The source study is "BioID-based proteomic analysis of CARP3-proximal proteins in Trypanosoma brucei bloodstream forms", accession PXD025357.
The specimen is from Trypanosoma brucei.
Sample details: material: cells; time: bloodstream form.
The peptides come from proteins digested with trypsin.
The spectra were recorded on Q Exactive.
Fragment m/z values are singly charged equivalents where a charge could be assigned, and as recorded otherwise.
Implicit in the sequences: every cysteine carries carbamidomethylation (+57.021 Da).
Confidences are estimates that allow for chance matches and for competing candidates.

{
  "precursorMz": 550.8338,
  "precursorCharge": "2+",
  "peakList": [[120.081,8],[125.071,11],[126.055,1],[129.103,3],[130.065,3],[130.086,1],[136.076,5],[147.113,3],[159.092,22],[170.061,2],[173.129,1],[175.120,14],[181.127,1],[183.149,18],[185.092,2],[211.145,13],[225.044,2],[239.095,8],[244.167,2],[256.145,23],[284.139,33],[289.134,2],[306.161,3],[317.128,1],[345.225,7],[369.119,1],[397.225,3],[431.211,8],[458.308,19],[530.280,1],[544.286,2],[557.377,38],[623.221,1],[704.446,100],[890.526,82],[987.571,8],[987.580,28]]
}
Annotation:
120.081 immonium F
159.092 immonium W
175.120 y1
183.149 a2
211.145 b2
256.145 internal PW-CO
284.139 internal PW
345.225 y3
397.225 b3
431.211 internal PWF
458.308 y4
530.280 internal PWFV
557.377 y5
704.446 y6
890.526 y7
987.580 y8
Peptide: LPWFVIAVR, 0.99
PTMs: none; Monoisotopic mass: 1099.6542 Da; Bonds covered: 7 of 8; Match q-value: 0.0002; Protein: MYND-type domain-containing protein (Tb07.21H15.320, Q57XS7); Residues: 177-185; Precursor neutral mass: 1099.653 Da